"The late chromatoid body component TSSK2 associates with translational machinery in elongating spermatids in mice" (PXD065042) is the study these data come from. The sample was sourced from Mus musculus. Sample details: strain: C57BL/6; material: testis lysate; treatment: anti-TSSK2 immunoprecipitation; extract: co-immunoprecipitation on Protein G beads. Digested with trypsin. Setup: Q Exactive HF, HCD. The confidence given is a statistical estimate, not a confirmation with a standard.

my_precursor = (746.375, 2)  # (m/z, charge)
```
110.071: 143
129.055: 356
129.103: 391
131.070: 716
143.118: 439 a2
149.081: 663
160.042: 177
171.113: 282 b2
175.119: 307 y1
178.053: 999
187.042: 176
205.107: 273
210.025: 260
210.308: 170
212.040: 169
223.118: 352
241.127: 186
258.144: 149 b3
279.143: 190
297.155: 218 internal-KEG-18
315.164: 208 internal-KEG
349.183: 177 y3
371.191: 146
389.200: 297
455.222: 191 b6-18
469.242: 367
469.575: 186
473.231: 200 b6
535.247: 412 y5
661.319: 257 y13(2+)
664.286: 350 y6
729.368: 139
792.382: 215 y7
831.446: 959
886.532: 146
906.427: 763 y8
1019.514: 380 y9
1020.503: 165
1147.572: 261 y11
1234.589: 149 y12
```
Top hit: GLSSGAINKEGESSR
Conf.: 99%
Modifications: none | Share of listed intensity explained: 39% | Bonds covered: 10 of 14 | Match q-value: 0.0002